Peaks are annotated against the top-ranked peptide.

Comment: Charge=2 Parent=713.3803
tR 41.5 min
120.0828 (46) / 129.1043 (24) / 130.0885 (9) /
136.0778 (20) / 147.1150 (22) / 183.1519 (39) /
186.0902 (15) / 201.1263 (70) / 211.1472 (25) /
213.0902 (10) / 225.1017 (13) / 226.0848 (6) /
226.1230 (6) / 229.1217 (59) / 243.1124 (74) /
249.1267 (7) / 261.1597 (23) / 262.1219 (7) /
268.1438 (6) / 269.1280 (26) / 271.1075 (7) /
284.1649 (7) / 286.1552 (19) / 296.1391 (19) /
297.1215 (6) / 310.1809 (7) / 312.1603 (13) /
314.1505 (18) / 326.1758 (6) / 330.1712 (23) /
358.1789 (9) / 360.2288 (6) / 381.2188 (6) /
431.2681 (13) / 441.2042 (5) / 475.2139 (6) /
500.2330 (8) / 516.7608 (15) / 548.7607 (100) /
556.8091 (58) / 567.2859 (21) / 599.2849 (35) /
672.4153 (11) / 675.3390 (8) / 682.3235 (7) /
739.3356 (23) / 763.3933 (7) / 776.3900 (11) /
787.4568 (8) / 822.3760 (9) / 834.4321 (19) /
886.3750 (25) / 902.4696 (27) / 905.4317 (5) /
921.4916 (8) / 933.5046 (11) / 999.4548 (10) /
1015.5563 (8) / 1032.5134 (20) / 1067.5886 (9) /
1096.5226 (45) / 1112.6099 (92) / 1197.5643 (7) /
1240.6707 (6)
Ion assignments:
- y1-H2O, 129.10
- y1-NH3, 130.09
- y1, 147.12
- b2, 186.09
- b3-H2O, 225.10
- b3-NH3, 226.08
- internal-GAP, 226.12
- b3, 243.11
- a4, 286.16
- b4-H2O, 296.14
- b4-NH3, 297.12
- b4, 314.15
- internal-PID, 326.18
- y4, 431.27
- internal-PIDD, 441.20
- y11++, 556.81
- y7, 672.42
- y9, 902.47
- y10, 1015.56
- y11, 1112.61
- y13, 1240.67
Best hit: ANGAPIDDGAINGIK
Reliability: 0.99
Mass error: +14.1 ppm; Intensity explained: 36%; Source protein: PTS mannose transporter subunit IID (levG, A0A1D2KE59); Protein positions: 93-107; Neutral mass: 1424.746 Da; Order not fixed by the main ion series: A1-N2, G9-I11, N12-I14

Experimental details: The sample: material: bacterial cells; medium: meat simulation medium; time: exponential growth phase. Enzyme: trypsin. Mass spectrometer Q Exactive HF-X, fragmentation HCD.